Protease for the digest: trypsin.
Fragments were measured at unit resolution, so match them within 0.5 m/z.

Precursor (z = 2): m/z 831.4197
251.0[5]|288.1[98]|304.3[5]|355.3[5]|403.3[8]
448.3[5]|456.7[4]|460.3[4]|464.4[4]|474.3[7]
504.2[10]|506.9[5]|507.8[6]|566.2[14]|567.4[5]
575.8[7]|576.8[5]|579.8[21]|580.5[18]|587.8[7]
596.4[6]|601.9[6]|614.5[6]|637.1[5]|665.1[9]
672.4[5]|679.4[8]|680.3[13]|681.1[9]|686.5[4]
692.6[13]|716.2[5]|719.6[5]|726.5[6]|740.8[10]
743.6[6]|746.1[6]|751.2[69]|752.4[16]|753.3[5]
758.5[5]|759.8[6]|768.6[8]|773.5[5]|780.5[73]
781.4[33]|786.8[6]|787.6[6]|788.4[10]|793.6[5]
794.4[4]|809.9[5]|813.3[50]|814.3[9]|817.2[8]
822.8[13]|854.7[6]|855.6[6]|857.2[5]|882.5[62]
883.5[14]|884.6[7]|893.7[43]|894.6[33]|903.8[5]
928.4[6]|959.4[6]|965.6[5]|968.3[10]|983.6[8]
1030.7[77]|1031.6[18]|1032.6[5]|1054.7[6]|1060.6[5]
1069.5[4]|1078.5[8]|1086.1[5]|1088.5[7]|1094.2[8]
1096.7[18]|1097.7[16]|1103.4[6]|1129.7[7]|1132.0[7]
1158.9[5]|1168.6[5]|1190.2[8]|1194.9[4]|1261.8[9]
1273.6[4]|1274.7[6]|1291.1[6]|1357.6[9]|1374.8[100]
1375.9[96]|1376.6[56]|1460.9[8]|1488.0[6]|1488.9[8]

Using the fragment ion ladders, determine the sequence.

Precursor m/z 831.4197 at 2+ works out to 1660.825 Da neutral mass.

Start at 19.018 (water plus a proton) and follow the y series from the C-terminus:
y? 403.3: +384.3 = a gap, left open
y? 566.2: +162.9 = Y
y? 780.5: +214.3 = a mass that would fit D + V, or L/I + T
y? 893.7: +113.2 = L/I
y? 1030.7: +137.0 = H
y? 1158.9: +128.2 = K/Q
Remaining mass between the last y ion and MH+: 502.9 = a gap, left open

The b series goes from the N-terminus, and its starting value is a proton (1.007):
b? 504.2: +503.2 = a gap, left open
b? 882.5: +378.3 = a gap, left open
b? 983.6: +101.1 = T
b? 1096.7: +113.1 = L/I
b? 1374.8: +278.1 = a mass that would fit D + Y, or F + M, or M + M(+15.99)
b? 1488.0: +113.2 = L/I
From the last b ion to the whole peptide (MH+ - H2O): 155.8 = R

b 1374.8 plus y 403.3 differs from the neutral mass plus two protons by 115.3 = D

Result: [503.2](K/Q)HLTLYDLR, incomplete where a mass is shown. I and L are not distinguished.

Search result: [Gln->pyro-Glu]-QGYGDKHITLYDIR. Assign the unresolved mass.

- [Gln->pyro-Glu]-QGYGD: calculated 503.165, observed 503.2
Peptide mass: 1660.821 Da (calculated).

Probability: 99%
Matched peaks:
y3 403.3
y4 566.2
y6 780.5
y7 893.7
y8 1030.7
y9 1158.9
y9(2+) 579.8
b5 504.2
b8 882.5
b9 983.6
b10 1096.7
b12 1374.8
b13 1488.0
b6-H2O 614.5
b9-H2O 965.6
b12-NH3 1357.6
a3 304.3
parent-H2O(2+) 822.8
y4 iso1 567.4
y6 iso1 781.4
b8 iso1 883.5
y8 iso1 1031.6
b10 iso1 1097.7
b12 iso1 1375.9